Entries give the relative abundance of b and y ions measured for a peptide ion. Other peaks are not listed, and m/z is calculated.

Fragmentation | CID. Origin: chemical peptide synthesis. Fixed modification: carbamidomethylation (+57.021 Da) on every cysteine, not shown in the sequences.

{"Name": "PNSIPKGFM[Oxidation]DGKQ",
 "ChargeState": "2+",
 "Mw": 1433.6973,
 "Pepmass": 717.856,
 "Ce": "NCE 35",
 "peaks": [[644.821, 1000, "b12 2+"], [1023.493, 730, "y9"], [1103.519, 190, "b10"], [412.219, 140, "b4"], [299.135, 120, "b3"], [798.345, 110, "y7"], [332.193, 100, "y3"], [1288.635, 100, "b12"], [612.308, 80, "y11 2+"], [1160.541, 80, "b11"], [637.367, 70, "b6"], [669.330, 70, "y12 2+"], [512.250, 60, "y9 2+"], [988.492, 60, "b9"], [580.774, 50, "b11 2+"], [594.255, 50, "y5"], [1223.609, 50, "y11"], [694.388, 40, "b7"], [841.457, 40, "b8"], [447.220, 30, "y4"], [926.440, 30, "y8"], [1136.577, 30, "y10"], [212.103, 20, "b2"], [275.171, 20, "y2"], [552.263, 20, "b10 2+"], [371.165, 10, "y6 2+"], [509.272, 10, "b5"], [741.324, 10, "y6"]]}

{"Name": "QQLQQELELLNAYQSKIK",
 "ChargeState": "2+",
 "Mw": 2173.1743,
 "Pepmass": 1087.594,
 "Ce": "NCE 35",
 "peaks": [[951.526, 1000, "y8"], [1177.694, 750, "y10"], [1064.610, 625, "y9"], [1306.737, 500, "y11"], [959.536, 438, "y16 2+"], [766.446, 375, "y6"], [1419.821, 375, "y12"], [837.483, 312, "y7"], [1014.542, 250, "b17 2+"], [1548.863, 250, "y13"], [838.965, 188, "y14 2+"], [902.994, 188, "y15 2+"], [475.324, 125, "y4"], [603.382, 125, "y5"], [997.495, 125, "b8"], [1110.579, 125, "b9"], [1223.663, 125, "b10"], [1676.922, 125, "y14"], [370.208, 62, "b3"], [1023.565, 62, "y17 2+"], [1804.980, 62, "y15"]]}

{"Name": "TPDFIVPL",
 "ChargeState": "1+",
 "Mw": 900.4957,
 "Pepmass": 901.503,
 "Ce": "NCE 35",
 "peaks": [[673.356, 1000, "b6"], [574.287, 160, "b5"], [461.203, 50, "b4"], [770.408, 20, "b7"]]}

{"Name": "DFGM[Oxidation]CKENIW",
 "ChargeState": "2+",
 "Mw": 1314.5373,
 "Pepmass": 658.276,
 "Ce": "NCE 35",
 "peaks": [[1111.455, 1000, "b9"], [556.231, 900, "b9 2+"], [998.371, 190, "b8"], [205.097, 170, "y1"], [499.689, 160, "b8 2+"], [527.228, 130, "y8 2+"], [849.392, 110, "y6"], [600.762, 90, "y9 2+"], [318.181, 60, "y2"], [627.190, 60, "b5"], [884.328, 60, "b7"], [467.159, 50, "b4"], [1053.449, 50, "y8"], [689.362, 30, "y5"], [755.285, 30, "b6"], [263.103, 20, "b2"], [320.124, 20, "b3"], [498.717, 20, "y7 2+"], [996.428, 20, "y7"], [561.267, 10, "y4"]]}

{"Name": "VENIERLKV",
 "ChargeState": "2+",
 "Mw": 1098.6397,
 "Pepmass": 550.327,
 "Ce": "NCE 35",
 "peaks": [[500.793, 1000, "y8 2+"], [491.788, 760, "b8 2+"], [854.473, 520, "b7"], [436.272, 510, "y7 2+"], [871.536, 380, "y7"], [644.409, 290, "y5"], [229.118, 220, "b2"], [515.366, 220, "y4"], [427.740, 200, "b7 2+"], [343.161, 190, "b3"], [757.493, 150, "y6"], [741.389, 140, "b6"], [246.181, 90, "y2"], [456.245, 90, "b4"], [585.288, 70, "b5"], [982.568, 50, "b8"], [359.265, 40, "y3"], [1000.579, 30, "y8"], [371.198, 20, "b6 2+"], [322.708, 10, "y5 2+"]]}

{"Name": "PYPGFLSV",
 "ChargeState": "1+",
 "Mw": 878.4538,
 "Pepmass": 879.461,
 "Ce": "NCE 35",
 "peaks": [[619.345, 1000, "y6"], [675.350, 240, "b6"], [415.198, 100, "b4"], [762.382, 90, "b7"], [562.266, 70, "b5"], [782.408, 20, "y7"]]}

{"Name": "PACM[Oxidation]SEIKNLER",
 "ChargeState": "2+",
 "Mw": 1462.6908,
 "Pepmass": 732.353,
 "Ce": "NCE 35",
 "peaks": [[648.308, 1000, "y10 2+"], [659.383, 686, "y5"], [531.289, 569, "y4"], [683.826, 451, "y11 2+"], [772.468, 451, "y6"], [988.542, 451, "y8"], [692.238, 314, "b6"], [805.322, 235, "b7"], [329.128, 196, "b3"], [901.510, 196, "y7"], [933.417, 196, "b8"], [476.163, 177, "b4"], [1135.578, 177, "y9"], [1289.586, 177, "b11"], [304.162, 118, "y2"], [417.246, 118, "y3"], [467.212, 98, "b8 2+"], [494.775, 78, "y8 2+"], [524.234, 78, "b9 2+"], [645.297, 78, "b11 2+"], [1160.544, 78, "b10"], [563.195, 59, "b5"], [568.292, 59, "y9 2+"], [1295.608, 59, "y10"], [1047.460, 39, "b9"]]}

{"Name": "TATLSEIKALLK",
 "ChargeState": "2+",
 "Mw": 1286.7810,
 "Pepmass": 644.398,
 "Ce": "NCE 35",
 "peaks": [[901.572, 1000, "y8"], [558.355, 680, "y10 2+"], [814.540, 380, "y7"], [1014.656, 270, "y9"], [685.497, 260, "y6"], [572.413, 240, "y5"], [444.318, 200, "y4"], [1028.599, 200, "b10"], [1141.683, 190, "b11"], [571.345, 170, "b11 2+"], [1115.703, 170, "y10"], [507.832, 150, "y9 2+"], [451.289, 120, "y8 2+"], [593.874, 120, "y11 2+"], [474.256, 100, "b5"], [915.515, 100, "b9"], [274.140, 90, "b3"], [260.197, 70, "y2"], [514.803, 70, "b10 2+"], [603.298, 70, "b6"], [716.383, 70, "b7"], [373.281, 60, "y3"], [844.477, 50, "b8"], [407.773, 40, "y7 2+"], [458.261, 30, "b9 2+"], [343.252, 20, "y6 2+"], [387.224, 20, "b4"], [422.742, 10, "b8 2+"]]}

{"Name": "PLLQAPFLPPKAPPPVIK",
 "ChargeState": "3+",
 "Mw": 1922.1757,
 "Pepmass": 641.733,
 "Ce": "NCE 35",
 "peaks": [[857.027, 1000, "y16 2+"], [800.485, 450, "y15 2+"], [736.455, 400, "y14 2+"], [700.937, 320, "y13 2+"], [522.334, 290, "y10 2+"], [913.569, 130, "y17 2+"], [523.324, 120, "b5"], [880.529, 120, "b8"], [620.377, 90, "b6"], [211.144, 70, "b2"], [832.500, 70, "b16 2+"], [1043.661, 70, "y10"], [324.228, 50, "b3"], [452.287, 50, "b4"], [650.424, 50, "y6"], [721.461, 40, "y7"], [946.608, 40, "y9"], [767.445, 30, "b7"], [849.556, 30, "y8"], [889.042, 30, "b17 2+"], [473.808, 20, "y9 2+"], [553.371, 20, "y5"], [578.876, 20, "y11 2+"], [685.913, 20, "b13 2+"], [260.197, 10, "y2"], [425.281, 10, "y8 2+"]]}

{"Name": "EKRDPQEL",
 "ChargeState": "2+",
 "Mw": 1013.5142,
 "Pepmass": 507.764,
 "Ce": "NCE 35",
 "peaks": [[529.273, 1000, "b4"], [486.256, 946, "y4"], [442.217, 311, "b7 2+"], [443.243, 284, "y7 2+"], [754.384, 108, "b6"], [377.696, 54, "b6 2+"], [414.246, 54, "b3"], [757.384, 54, "y6"], [626.326, 41, "b5"], [379.196, 27, "y6 2+"], [258.145, 14, "b2"], [601.283, 14, "y5"]]}

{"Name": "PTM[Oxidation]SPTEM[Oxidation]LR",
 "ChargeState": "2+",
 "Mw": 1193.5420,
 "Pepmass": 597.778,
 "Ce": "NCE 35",
 "peaks": [[762.381, 1000, "y6"], [849.413, 909, "y7"], [996.449, 545, "y8"], [288.203, 515, "y2"], [549.252, 424, "y9 2+"], [433.175, 333, "b4"], [907.354, 333, "b8"], [498.728, 303, "y8 2+"], [346.143, 182, "b3"], [199.108, 151, "b2"], [564.281, 151, "y4"], [435.238, 91, "y3"], [760.318, 91, "b7"], [1020.438, 91, "b9"], [1097.497, 91, "y9"], [175.119, 61, "y1"], [425.210, 61, "y7 2+"], [530.228, 61, "b5"], [665.329, 61, "y5"], [631.276, 30, "b6"]]}

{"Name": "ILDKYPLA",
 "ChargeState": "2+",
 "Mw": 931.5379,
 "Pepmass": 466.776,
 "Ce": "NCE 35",
 "peaks": [[706.377, 1000, "y6"], [422.252, 410, "b7 2+"], [227.175, 300, "b2"], [365.710, 160, "b6 2+"], [819.461, 90, "y7"], [843.497, 90, "b7"], [300.192, 60, "y3"], [633.361, 50, "b5"], [591.350, 40, "y5"], [730.413, 40, "b6"], [342.202, 30, "b3"], [410.234, 20, "y7 2+"]]}